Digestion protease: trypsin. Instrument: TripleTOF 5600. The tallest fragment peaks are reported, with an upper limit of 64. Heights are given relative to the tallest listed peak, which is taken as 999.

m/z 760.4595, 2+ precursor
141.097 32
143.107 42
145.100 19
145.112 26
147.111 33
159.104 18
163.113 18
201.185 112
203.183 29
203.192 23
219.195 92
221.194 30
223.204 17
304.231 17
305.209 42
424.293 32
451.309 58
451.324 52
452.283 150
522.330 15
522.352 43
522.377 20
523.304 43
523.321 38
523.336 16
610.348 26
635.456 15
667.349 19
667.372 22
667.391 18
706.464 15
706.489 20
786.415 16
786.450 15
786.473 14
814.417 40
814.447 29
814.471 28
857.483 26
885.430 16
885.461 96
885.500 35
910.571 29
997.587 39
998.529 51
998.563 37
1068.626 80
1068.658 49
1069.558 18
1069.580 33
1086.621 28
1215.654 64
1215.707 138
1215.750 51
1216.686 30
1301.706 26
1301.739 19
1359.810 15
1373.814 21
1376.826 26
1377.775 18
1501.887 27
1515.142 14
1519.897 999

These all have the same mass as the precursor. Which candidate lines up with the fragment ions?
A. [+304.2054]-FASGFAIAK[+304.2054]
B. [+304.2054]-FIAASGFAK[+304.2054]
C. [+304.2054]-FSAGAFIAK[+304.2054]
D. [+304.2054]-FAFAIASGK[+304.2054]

Best fit: A
Looking at matched b and y ions, we get 14 for A, 6 for B, 10 for C and 6 for D.

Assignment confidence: 99%
Fragment matches:
a1 424.293
y1 451.324
b1 452.283
y2 522.352
b2 523.321
b3 610.348
b4 667.372
y4 706.489
a5 786.450
b5 814.447
a6 857.483
b6 885.461
y6 910.571
y7 997.587
b7 998.563
y8 1068.626
b8 1069.580